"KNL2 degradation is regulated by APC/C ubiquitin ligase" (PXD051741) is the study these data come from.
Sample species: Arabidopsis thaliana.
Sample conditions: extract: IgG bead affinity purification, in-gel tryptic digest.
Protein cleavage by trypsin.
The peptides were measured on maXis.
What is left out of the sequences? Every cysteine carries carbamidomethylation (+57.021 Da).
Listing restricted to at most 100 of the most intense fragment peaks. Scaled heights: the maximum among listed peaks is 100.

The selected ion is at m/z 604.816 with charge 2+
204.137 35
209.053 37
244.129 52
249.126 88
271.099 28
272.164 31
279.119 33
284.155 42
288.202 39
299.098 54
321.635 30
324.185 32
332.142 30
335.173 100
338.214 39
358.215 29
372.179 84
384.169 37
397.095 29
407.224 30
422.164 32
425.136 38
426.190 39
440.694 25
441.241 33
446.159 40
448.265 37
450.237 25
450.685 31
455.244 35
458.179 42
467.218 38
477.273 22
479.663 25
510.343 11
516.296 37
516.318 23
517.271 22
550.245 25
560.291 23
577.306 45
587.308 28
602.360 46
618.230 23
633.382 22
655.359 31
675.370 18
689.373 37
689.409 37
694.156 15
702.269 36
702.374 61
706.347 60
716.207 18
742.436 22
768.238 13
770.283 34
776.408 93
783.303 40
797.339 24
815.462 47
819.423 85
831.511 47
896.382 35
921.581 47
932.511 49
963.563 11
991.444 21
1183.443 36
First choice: EFLIEEIMGK
P(correct): 99%
Next best: n/a
Mods: none; Share of listed intensity explained: 19%; Bond coverage: 7 of 9; Neutral mass: 1207.617 Da; Order not shown by the fragments: E1-F2, G9-K10
Fragment annotation: 204.137 y2+, 249.126 a2+, 335.173 y3+, 448.265 y4+, 577.306 y5+, 706.347 y6+, 819.423 y7+, 932.511 y8+